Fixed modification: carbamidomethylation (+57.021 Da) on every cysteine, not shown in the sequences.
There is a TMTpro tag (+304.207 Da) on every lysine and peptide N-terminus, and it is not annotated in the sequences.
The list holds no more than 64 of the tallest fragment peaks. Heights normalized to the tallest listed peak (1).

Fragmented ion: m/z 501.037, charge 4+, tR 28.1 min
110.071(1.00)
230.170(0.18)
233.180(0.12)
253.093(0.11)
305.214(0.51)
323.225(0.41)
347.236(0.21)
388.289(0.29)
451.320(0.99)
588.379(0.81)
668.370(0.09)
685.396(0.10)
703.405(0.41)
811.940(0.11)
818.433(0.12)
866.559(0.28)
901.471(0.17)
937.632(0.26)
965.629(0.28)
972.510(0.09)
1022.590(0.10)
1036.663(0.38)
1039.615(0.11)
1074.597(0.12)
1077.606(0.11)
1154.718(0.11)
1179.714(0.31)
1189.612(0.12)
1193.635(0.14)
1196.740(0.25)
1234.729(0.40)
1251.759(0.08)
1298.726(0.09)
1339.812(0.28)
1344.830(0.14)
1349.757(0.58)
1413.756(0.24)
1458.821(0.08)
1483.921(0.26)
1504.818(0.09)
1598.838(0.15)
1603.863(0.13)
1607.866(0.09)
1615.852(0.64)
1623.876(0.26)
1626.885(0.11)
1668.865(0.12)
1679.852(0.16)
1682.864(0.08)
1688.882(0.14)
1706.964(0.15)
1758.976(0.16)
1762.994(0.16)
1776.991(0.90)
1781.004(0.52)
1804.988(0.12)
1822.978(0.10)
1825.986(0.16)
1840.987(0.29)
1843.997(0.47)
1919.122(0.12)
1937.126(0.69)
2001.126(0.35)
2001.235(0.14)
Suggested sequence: KEVAM[Oxidation]DDHK [75%] or KEVSMDDHK [20%]
Measured neutral mass: 2000.119 Da
Explained peaks (best match):
110.071 → Imm-H
305.214 → whole tag
451.320 → y1
588.379 → y2
685.396 → y3-H2O
703.405 → y3
818.433 → y4
866.559 → b2
901.471 → y5-CH4SO
937.632 → a3
965.629 → b3
972.510 → y6-CH4SO
1036.663 → b4
1234.729 → b6-CH4SO
1298.726 → b6
1349.757 → b7-CH4SO
1413.756 → b7
2001.126 → precursor

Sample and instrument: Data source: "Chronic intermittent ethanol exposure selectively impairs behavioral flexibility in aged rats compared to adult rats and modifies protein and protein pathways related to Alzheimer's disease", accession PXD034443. Biological source: Rattus norvegicus. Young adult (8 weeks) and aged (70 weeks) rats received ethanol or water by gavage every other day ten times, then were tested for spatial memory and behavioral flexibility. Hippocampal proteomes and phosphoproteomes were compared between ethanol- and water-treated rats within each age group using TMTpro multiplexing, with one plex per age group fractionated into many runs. Recorded for this sample: material: hippocampus; time: aged (70 weeks old at start); tmt mix: ethanol gavage and water gavage rats; fraction: 3. Digestion of the proteins employed trypsin. Tandem mass spectra were obtained on Q Exactive HF.